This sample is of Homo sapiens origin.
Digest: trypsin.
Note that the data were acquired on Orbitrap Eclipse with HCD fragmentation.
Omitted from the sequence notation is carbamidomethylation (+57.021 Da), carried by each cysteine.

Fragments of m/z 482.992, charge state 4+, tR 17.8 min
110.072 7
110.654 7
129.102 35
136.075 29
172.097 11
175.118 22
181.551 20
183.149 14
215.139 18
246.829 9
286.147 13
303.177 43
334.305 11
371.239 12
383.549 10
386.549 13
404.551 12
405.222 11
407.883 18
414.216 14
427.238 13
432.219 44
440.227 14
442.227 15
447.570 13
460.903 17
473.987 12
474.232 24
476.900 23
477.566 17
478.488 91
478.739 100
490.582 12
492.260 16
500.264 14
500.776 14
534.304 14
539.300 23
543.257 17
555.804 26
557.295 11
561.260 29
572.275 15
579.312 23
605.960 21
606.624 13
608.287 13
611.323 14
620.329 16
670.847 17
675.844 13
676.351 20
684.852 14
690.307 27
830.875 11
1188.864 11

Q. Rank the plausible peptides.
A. RITYYREKEEEEQR (0.99)

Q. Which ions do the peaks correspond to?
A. 478.739 = parent-NH3++++, 478.488 = parent-H2O++++, 432.219 = y3, 303.177 = y2, 136.075 = Y immonium, 561.260 = y4, 690.307 = y5, 555.804 = b8++, 474.232 = y7++, 175.118 = y1, 676.351 = b10-H2O++ iso1, 215.139 = internal IT, 543.257 = y4-H2O, 620.329 = b9++, 414.216 = y3-H2O, 611.323 = b9-H2O++, 684.852 = b10++, 534.304 = b4, 608.287 = y9-NH3++, 286.147 = y2-NH3, 427.238 = b6++, 675.844 = b10-H2O++, 371.239 = b3

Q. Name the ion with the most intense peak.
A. mz=478.739; ion=parent-NH3++++; description=the whole peptide after loss of ammonia

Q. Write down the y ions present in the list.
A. y1, y2, y3, y4, y5 and y7.